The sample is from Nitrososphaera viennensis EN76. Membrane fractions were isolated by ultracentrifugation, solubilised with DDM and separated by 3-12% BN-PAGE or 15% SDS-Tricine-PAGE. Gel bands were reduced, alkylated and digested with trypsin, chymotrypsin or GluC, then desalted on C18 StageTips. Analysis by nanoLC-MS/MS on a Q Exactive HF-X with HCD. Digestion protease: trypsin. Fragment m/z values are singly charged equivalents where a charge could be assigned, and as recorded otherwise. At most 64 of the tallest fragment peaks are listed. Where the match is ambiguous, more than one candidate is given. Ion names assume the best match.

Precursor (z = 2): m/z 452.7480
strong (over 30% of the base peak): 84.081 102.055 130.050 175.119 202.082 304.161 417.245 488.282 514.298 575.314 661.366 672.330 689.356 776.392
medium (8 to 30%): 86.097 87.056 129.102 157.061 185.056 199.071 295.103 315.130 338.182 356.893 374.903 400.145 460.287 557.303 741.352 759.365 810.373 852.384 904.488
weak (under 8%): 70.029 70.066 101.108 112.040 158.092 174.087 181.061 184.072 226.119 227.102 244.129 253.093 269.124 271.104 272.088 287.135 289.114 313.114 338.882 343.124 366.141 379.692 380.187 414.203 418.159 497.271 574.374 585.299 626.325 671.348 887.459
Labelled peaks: 417.245 y3 | 84.081 imm K-NH3 | 175.119 y1 | 776.392 y6 | 661.366 y5 | 304.161 y2 | 514.298 y4 | 102.055 imm E | 759.365 y6-NH3 | 86.097 imm L/I | 904.488 precursor | 287.135 y2-NH3 | 227.102 b2-NH3 | 70.066 imm P | 244.129 b2 | 226.119 b2-H2O | 101.108 a1 | 379.692 y6-H2O^2 | 497.271 y4-NH3 | 158.092 y1-NH3 | 380.187 y6-NH3^2
Plausible peptides: {"KDFPLER": 0.99}
Modifications: none
Molecular formula: C41H65N11O12
Calculated mass: 903.4814 Da
Mass error: +0.0 ppm
Explained intensity: 43%
Bond coverage: 6 of 6
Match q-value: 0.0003
Source protein: Putative radical SAM domain protein (NVIE_007950, A0A060HI89)
Residues whose order the peaks leave open: none